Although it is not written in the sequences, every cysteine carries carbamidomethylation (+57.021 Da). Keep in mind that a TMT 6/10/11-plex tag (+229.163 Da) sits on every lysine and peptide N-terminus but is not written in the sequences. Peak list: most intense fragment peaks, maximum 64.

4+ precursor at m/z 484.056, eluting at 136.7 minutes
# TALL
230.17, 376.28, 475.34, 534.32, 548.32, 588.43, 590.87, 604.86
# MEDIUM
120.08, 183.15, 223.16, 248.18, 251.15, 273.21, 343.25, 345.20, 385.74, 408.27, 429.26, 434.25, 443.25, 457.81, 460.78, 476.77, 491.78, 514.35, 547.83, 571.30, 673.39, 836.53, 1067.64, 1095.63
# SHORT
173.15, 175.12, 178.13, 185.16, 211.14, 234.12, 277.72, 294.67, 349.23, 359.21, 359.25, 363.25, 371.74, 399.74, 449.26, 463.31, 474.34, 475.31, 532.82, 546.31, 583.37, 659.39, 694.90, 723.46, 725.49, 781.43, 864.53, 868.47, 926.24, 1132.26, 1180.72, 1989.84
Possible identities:
#1 DSRPLSPILHIVK	firm
Chemical formula: C83[13C]8H155N21[15N]2O22
Intensity explained: 65%
Cleavages seen: 10 of 12
Protein match: Protein transport protein Sec24B (SEC24B, O95487)
Location: 1219-1231
Matched peaks: {"183.15": "int(PL-CO)", "211.14": "int(PL)", "223.16": "int(LH-CO)", "230.17": "intact tag", "251.15": "int(LH)", "294.67": "b(3)++", "345.20": "b(1)", "359.25": "y(1)-NH3", "363.25": "y(4)++", "376.28": "y(1)", "399.74": "b(5)++", "434.25": "b(6)-H2O++", "443.25": "b(6)++", "463.31": "int(LHIV)", "475.34": "y(2)", "491.78": "b(7)++", "548.32": "b(8)++", "571.30": "b(3)-NH3", "588.43": "y(3)", "604.86": "b(9)++", "673.39": "b(10)++", "725.49": "y(4)", "781.43": "b(5)-NH3", "868.47": "b(6)-NH3", "1067.64": "a(8)", "1095.63": "b(8)"}

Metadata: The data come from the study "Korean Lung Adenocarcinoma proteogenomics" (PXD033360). This sample is of Homo sapiens origin. Sample details: material: lung tissue; clinical group: never-smoker lung adenocarcinoma without EGFR or ALK alteration; extract: tryptic peptides, high-pH reversed-phase fraction, global proteome; fraction: 19. Enzymatic digestion was performed using trypsin. The measurements used Q Exactive as the mass spectrometer and HCD for fragmentation.